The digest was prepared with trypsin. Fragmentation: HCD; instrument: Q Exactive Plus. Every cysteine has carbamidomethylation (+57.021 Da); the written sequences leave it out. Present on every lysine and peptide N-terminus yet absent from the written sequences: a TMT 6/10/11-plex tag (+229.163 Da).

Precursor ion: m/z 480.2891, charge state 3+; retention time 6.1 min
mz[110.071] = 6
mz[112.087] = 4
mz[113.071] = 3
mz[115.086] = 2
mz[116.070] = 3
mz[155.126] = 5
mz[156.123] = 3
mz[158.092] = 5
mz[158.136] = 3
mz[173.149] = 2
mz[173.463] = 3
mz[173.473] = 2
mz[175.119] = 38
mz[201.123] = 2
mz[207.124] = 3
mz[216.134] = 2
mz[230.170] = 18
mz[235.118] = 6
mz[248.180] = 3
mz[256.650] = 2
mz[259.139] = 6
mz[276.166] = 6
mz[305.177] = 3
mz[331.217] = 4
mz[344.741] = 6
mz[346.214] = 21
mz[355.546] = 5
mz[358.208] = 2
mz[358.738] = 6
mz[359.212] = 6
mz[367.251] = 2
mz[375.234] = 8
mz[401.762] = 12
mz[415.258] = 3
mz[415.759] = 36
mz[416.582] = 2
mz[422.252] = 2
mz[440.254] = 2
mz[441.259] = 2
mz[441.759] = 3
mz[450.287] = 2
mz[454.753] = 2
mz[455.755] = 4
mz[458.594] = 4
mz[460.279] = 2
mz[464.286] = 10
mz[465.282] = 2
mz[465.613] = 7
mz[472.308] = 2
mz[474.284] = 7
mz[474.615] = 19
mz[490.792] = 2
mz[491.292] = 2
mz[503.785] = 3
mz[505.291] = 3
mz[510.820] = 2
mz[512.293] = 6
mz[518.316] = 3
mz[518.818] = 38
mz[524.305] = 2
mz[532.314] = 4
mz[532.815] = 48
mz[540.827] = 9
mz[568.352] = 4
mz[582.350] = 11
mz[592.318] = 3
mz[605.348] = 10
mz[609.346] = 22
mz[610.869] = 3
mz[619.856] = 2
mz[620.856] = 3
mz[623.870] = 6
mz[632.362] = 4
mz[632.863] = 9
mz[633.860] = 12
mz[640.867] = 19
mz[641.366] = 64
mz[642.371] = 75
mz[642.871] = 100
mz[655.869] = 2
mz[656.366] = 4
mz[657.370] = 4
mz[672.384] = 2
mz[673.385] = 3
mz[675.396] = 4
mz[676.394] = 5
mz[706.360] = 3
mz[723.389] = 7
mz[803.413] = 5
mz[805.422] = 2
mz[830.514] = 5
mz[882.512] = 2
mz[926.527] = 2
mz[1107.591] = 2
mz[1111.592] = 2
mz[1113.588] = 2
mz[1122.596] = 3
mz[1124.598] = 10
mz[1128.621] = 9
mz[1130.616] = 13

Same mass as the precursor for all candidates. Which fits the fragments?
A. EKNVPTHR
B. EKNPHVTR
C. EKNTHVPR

B, EKNPHVTR. Matched b and y ions: 10 for A, 16 for B and 10 for C.

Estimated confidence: very strong
Marked peaks: 175.119 = y1, 276.166 = y2, 375.234 = y3, 512.293 = y4, 256.650 = y4++, 609.346 = y5, 305.177 = y5++, 723.389 = y6, 540.827 = y7++, 359.212 = b1, 358.738 = b2++, 830.514 = b3, 415.759 = b3++, 464.286 = b4++, 532.815 = b5++, 582.350 = b6++, 158.092 = y1-NH3, 259.139 = y2-NH3, 358.208 = y3-NH3, 592.318 = y5-NH3, 706.360 = y6-NH3, 532.314 = y7-NH3++, 524.305 = b5-NH3++, 623.870 = b7-H2O++, 331.217 = a1, 474.284 = precursor-H2O+++, 474.615 = precursor-NH3+++, 110.071 = imm H, 112.087 = imm R-NH3, 230.170 = intact tag